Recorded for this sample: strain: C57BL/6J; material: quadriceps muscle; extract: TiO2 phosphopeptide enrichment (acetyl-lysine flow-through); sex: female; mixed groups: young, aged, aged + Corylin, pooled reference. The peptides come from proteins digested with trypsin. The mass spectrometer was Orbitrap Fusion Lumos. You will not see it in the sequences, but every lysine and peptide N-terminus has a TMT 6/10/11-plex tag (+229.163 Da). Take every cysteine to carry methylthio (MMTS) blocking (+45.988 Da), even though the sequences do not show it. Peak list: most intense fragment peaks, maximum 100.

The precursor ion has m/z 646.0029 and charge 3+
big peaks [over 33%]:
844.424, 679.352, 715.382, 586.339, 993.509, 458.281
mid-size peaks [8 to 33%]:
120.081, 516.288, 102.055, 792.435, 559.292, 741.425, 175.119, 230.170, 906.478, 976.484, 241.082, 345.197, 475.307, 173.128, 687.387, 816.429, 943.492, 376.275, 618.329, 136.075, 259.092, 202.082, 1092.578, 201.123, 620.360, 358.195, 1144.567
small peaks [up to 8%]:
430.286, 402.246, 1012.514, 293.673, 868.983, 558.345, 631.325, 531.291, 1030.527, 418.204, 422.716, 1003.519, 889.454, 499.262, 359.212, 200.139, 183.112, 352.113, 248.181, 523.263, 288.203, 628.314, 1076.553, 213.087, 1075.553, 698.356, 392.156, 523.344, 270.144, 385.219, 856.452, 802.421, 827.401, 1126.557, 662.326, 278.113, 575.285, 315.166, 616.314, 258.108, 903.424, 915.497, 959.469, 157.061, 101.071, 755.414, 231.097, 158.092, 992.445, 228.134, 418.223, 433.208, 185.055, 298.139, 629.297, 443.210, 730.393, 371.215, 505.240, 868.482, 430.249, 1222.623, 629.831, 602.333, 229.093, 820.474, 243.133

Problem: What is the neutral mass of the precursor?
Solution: 1934.987 Da; that is (m/z − 1.00728) times 3.

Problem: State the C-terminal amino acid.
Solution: The residue is arginine (R).

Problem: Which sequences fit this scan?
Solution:
- DLQEEVSNLYNNIR, probability 0.99

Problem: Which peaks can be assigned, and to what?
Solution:
  101.071 imm(Q)
  102.055 imm(E)
  136.075 imm(Y)
  158.092 y1-NH3
  175.119 y1
  200.139 int(NL-CO)
  202.082 int(SN)
  228.134 int(NL)
  229.093 int(NN)
  230.170 cleaved tag
  231.097 int(EE-CO)
  241.082 int(EE-H2O)
  258.108 int(QE)
  259.092 int(EE)
  278.113 int(YN)
  288.203 y2
  315.166 int(SNL)
  345.197 b1
  385.219 y3-NH3
  392.156 int(YNN)
  402.246 y3
  430.286 a2
  458.281 b2
  499.262 y4-NH3
  505.240 int(NLYN)
  516.288 y4
  558.345 a3
  586.339 b3
  662.326 y5-NH3
  679.352 y5
  687.387 a4
  698.356 b4-NH3
  715.382 b4
  792.435 y6
  816.429 a5
  827.401 b5-NH3
  844.424 b5
  889.454 y7-NH3
  906.478 y7
  915.497 a6
  943.492 b6
  976.484 y8-NH3
  993.509 y8
  1012.514 b7-H2O
  1030.527 b7
  1075.553 y9-NH3
  1076.553 y9-NH3 M+1
  1092.578 y9
  1126.557 b8-H2O
  1144.567 b8

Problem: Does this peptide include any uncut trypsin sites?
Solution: Count: 0.

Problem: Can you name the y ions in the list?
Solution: y1, y2, y3, y4, y5, y6, y7, y8 and y9.

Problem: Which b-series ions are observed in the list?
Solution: b1, b2, b3, b4, b5, b6, b7 and b8.

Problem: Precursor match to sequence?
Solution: The computed m/z is 646.0040; the error is therefore -1.6 ppm.